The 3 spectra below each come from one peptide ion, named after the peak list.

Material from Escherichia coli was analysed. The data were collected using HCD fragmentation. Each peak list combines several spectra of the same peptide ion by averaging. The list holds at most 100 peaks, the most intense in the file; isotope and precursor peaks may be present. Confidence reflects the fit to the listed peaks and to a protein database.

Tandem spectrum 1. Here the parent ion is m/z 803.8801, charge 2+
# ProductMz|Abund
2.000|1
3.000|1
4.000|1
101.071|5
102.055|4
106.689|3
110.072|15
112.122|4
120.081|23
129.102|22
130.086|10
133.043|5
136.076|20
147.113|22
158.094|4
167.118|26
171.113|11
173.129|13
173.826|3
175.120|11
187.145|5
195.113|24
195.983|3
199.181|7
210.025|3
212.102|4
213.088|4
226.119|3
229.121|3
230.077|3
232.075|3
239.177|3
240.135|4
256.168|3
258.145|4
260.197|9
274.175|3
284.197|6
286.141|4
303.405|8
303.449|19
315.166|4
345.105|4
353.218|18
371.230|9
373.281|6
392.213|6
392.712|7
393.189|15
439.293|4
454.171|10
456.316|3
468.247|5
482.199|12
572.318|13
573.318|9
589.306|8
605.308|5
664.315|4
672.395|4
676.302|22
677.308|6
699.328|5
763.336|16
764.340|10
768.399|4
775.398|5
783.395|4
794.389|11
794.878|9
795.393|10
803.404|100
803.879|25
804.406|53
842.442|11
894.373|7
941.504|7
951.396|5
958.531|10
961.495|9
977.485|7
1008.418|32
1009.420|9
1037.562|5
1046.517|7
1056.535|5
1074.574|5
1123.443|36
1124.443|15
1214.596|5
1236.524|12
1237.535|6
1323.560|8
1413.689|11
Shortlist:
1. IGLSLDGGMSPADW[Dioxidation]R | confident
Peak annotations:
- y10, 1123.443
- y9, 1008.418
- precursor++, 803.879
- y5, 676.302
- b4-H2O, 353.218
- y6, 763.336
- y10 isotope, 1124.443
- y2, 393.189
- y11, 1236.524
- y1, 175.120
- b2, 171.113
- precursor-H2O++ isotope, 795.393
- y6 isotope, 764.340
- y9 isotope, 1009.420
- precursor-H2O++, 794.878
- b4, 371.230
- y12, 1323.560
- y7, 894.373
- b3, 284.197
- y11 isotope, 1237.535
- y5 isotope, 677.308
- y8, 951.396
- int(GLS), 258.145
- int(GLS-H2O), 240.135
- y1-NH3, 158.094
- int(LDG), 286.141
- int(DGG), 230.077

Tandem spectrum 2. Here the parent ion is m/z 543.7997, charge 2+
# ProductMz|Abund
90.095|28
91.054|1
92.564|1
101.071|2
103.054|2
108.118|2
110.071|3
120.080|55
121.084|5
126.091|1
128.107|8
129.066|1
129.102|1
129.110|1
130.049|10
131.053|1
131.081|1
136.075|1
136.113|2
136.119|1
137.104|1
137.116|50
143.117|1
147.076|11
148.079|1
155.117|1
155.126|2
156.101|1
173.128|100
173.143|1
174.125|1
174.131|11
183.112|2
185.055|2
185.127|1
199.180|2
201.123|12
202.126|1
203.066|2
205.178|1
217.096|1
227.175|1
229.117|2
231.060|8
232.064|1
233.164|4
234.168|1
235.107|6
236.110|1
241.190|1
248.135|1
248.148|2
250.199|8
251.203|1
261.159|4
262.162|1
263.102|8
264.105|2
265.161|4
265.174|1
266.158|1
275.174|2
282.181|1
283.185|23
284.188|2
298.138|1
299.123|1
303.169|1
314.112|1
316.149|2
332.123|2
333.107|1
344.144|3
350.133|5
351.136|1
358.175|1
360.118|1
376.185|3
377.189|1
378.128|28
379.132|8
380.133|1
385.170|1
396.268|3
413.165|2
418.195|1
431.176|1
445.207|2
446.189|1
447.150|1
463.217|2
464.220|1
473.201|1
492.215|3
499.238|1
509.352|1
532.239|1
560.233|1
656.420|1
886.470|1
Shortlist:
1. SLDDFLIK[Label:13C(6)15N(2)]Q | confident
Peak annotations:
- a2, 173.128
- imm F, 120.080
- int(DDF), 378.128
- y2, 283.185
- b2, 201.123
- y1, 147.076
- a2 isotope, 174.131
- y1-NH3, 130.049
- int(DF), 263.102
- int(DD), 231.060
- int(DDF) isotope, 379.132
- int(IK[Label:13C(6)15N(2)]), 250.199
- int(DF-CO), 235.107
- imm F isotope, 121.084
- int(FL), 261.159
- int(FL-CO), 233.164
- int(DFL), 376.185
- y3, 396.268
- int(LDD), 344.144
- int(LD), 229.117
- int(LI-CO), 199.180
- int(DD-CO), 203.066
- b3, 316.149
- b2-H2O, 183.112
- imm Q, 101.071
- y2 isotope, 284.188
- int(DF) isotope, 264.105
- b4-H2O, 413.165
- b2 isotope, 202.126
- b4, 431.176
- int(DFL) isotope, 377.189
- y2-H2O, 265.174
- y4, 509.352
- b3-H2O, 298.138
- int(DD) isotope, 232.064
- int(FL) isotope, 262.162
- int(DF-CO) isotope, 236.110
- int(FL-CO) isotope, 234.168
- int(LI), 227.175
- y1-NH3 isotope, 131.053
- y2-NH3, 266.158
- b5-H2O, 560.233
- y1 isotope, 148.079
- y5, 656.420
- y1-H2O, 129.066
- int(DDF) 2nd isotope, 380.133
- y7, 886.470
- int(IK[Label:13C(6)15N(2)]) isotope, 251.203

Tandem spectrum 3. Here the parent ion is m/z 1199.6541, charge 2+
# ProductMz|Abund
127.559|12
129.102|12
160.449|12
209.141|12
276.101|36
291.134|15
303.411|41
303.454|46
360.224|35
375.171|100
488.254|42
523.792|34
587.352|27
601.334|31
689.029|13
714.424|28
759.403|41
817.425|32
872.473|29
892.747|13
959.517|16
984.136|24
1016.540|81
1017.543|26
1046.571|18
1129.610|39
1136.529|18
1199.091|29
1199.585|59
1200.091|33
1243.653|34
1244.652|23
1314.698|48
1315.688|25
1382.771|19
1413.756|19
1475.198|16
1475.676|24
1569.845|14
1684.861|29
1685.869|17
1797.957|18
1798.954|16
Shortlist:
1. M[Oxidation]QVILLDK[Formyl]VANLGSLGDQVNVK | confident
Peak annotations:
- b3, 375.171
- y10, 1016.540
- y13, 1314.698
- b4, 488.254
- y7, 759.403
- y11, 1129.610
- b2, 276.101
- y3, 360.224
- y12, 1243.653
- b5, 601.334
- y16, 1684.861
- y8, 872.473
- b6, 714.424
- y5, 587.352
- y10 isotope, 1017.543
- y13 isotope, 1315.688
- y12 isotope, 1244.652
- y14, 1413.756
- b12, 1382.771
- y17, 1797.957
- y16 isotope, 1685.869
- y9, 959.517
- y17 isotope, 1798.954
- y15, 1569.845
- y1-H2O, 129.102